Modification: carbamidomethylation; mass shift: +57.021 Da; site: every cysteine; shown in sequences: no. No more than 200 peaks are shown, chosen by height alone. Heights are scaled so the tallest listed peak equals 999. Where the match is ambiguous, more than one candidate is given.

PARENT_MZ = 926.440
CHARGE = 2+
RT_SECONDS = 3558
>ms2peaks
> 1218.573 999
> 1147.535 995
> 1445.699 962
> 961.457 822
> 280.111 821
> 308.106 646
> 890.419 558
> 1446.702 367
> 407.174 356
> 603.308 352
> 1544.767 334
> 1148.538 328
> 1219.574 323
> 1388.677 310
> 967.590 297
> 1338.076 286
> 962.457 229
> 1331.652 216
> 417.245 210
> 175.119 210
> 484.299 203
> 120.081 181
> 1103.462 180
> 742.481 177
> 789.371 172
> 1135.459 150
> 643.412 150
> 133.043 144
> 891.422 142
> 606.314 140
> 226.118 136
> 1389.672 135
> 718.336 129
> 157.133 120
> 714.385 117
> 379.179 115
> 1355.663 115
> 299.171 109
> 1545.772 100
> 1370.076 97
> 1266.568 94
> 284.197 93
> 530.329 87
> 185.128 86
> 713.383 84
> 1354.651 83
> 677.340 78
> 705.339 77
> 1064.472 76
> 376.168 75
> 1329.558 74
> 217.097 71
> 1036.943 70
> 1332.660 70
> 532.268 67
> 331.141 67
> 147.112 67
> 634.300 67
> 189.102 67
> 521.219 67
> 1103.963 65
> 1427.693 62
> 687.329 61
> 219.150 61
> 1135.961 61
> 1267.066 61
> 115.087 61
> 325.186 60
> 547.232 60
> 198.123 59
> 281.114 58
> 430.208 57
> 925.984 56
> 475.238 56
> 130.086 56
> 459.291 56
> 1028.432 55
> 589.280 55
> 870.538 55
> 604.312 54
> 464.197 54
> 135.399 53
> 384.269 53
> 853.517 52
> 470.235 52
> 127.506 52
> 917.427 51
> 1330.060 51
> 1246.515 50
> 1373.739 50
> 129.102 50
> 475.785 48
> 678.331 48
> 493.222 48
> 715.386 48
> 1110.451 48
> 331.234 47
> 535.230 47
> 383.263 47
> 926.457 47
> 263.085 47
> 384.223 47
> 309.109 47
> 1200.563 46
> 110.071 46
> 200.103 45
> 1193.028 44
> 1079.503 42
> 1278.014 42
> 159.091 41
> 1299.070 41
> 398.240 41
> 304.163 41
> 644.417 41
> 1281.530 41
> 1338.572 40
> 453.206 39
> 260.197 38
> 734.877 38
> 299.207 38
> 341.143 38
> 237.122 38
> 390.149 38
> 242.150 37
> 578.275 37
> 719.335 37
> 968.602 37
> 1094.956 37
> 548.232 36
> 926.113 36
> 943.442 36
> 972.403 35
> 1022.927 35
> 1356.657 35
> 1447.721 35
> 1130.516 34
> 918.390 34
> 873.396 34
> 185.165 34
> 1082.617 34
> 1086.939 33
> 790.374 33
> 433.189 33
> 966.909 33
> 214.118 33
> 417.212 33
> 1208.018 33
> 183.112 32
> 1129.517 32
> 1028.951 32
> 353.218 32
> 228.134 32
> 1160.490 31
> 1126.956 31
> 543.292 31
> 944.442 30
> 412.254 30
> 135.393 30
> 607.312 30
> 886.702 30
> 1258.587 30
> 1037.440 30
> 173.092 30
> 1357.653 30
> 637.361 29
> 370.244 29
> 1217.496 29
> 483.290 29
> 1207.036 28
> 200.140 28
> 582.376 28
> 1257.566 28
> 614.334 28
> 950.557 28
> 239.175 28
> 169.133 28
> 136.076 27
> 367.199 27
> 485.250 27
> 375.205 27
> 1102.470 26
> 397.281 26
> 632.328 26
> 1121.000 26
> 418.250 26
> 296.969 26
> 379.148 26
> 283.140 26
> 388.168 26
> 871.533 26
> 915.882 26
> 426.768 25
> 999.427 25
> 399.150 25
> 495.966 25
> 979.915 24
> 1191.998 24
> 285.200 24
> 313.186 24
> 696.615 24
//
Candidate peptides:
- CFVGGLAWATADADLER	99%
Order taken from the database: C1-F2
Fragment assignments: 1218.573 -> y11, 1147.535 -> y10, 1445.699 -> y14, 961.457 -> y9, 280.111 -> a2, 308.106 -> b2, 890.419 -> y8, 1446.702 -> y14 iso1, 407.174 -> b3, 603.308 -> y5, 1544.767 -> y15, 1148.538 -> y10 iso1, 1219.574 -> y11 iso1, 1388.677 -> y13, 962.457 -> y9 iso1, 1331.652 -> y12, 417.245 -> y3, 175.119 -> y1, 120.081 -> immonium F, 789.371 -> y7, 133.043 -> a1, 891.422 -> y8 iso1, 1389.672 -> y13 iso1, 718.336 -> y6, 157.133 -> LA-CO internal, 379.179 -> a3, 299.171 -> GGLA internal, 1545.772 -> y15 iso1, 185.128 -> LA internal, 677.340 -> a7, 705.339 -> b7, 1332.660 -> y12 iso1, 532.268 -> y4, 634.300 -> b6, 521.219 -> b5, 1427.693 -> y14-H2O, 687.329 -> b7-H2O, 281.114 -> a2 iso1, 430.208 -> AWAT internal, 604.312 -> y5 iso1, 464.197 -> b4, 917.427 -> precursor-H2O(2+), 493.222 -> a5, 309.109 -> b2 iso1, 1200.563 -> y11-H2O, 159.091 -> immonium W, 304.163 -> y2, 242.150 -> GLA internal, 719.335 -> y6 iso1, 943.442 -> y9-H2O, 1130.516 -> y10-NH3, 790.374 -> y7 iso1, 214.118 -> VGG internal, 1129.517 -> y10-H2O, 228.134 -> GGL internal, 944.442 -> y9-H2O iso1, 173.092 -> AT internal, 418.250 -> y3 iso1

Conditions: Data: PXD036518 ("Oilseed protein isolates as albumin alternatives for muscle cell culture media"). Sample conditions: organism: Brassica napus; material: rapeseed protein isolate; extract: alkaline extraction, acid precipitation, soluble at pH 7.2, ultrafiltration 3 kDa. Digestion was done with trypsin. Instrument: Orbitrap Exploris 480, HCD.